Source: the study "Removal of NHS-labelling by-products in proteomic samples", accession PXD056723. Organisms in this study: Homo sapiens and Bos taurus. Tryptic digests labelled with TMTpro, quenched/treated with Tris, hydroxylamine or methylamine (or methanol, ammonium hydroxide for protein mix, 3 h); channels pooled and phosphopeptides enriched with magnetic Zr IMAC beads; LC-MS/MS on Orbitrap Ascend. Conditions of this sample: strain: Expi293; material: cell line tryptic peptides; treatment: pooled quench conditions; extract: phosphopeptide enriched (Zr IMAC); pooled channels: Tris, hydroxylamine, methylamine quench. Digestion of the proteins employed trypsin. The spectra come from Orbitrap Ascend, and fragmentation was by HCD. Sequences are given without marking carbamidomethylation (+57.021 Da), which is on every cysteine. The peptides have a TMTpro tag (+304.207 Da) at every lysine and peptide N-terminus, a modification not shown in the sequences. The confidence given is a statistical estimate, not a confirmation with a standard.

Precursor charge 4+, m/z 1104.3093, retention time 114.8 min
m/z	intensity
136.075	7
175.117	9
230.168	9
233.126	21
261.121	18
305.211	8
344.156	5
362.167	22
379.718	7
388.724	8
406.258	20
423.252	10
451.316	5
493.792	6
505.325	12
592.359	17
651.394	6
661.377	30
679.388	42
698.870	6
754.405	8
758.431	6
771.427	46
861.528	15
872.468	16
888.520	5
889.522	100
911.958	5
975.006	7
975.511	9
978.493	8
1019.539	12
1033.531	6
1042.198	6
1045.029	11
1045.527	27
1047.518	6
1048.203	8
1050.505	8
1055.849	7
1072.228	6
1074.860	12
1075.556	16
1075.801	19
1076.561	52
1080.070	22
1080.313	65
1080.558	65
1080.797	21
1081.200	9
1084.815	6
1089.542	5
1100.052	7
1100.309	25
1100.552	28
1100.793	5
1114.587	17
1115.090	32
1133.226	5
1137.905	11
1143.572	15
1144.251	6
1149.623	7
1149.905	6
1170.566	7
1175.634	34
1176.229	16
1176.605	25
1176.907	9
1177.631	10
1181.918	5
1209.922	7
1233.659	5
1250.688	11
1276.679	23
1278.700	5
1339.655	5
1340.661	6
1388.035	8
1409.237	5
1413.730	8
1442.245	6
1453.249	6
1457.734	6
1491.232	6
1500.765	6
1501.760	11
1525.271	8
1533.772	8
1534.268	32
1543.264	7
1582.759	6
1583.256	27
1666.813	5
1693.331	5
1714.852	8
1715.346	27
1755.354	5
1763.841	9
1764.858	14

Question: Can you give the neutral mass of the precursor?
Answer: Neutral mass: 4413.208 Da; formula: (m/z − 1.00728) × 4.

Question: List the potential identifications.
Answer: TVSSPIPYTPSPSSSRPIS[Phospho]PGLSYASHTVGFTPPTSLTR, fairly confident or TVSSPIPYTPS[Phospho]PSSSRPISPGLSYASHTVGFTPPTSLTR, doubtful

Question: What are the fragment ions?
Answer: 136.075 immonium Y; 175.117 y1; 233.126 int(PY-CO); 261.121 int(PY); 305.211 whole tag; 344.156 int(PYT-H2O); 362.167 int(PYT); 406.258 b1; 505.325 b2; 592.359 b3; 651.394 a4; 661.377 b4-H2O; 679.388 b4; 698.870 y13-NH3++; 754.405 y7-NH3; 758.431 b5-H2O; 771.427 y7; 861.528 a6; 872.468 y8; 889.522 b6; 975.006 b16++; 975.511 b16++ M+1; 1019.539 y9; 1045.029 y20++; 1045.527 y20++ M+1; 1076.561 y10; 1080.070 b18++; 1100.052 parent-NH3++++; 1100.309 parent-NH3++++ M+1; 1100.552 parent-NH3++++ M+2; 1114.587 b19-H3PO4++; 1115.090 b19-H3PO4++ M+1; 1149.623 b8; 1175.634 y11; 1250.688 b9; 1276.679 y12; 1340.661 b23++; 1413.730 y13; 1457.734 b25++; 1500.765 y14; 1533.772 y30-H3PO4++; 1582.759 y30++

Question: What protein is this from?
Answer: Coiled-coil domain-containing protein 6 (CCDC6, Q16204, Homo sapiens), residues 349 to 387 (not unique: other genes encoding it, 1).

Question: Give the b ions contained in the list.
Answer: b1, b2, b3, b4, b6, b8, b9, b16, b18, b23 and b25.

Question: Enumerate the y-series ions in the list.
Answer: y1, y7, y8, y9, y10, y11, y12, y13, y14, y20 and y30.

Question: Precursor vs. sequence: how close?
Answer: m/z (calc) = 1104.3127; error = -3.1 ppm.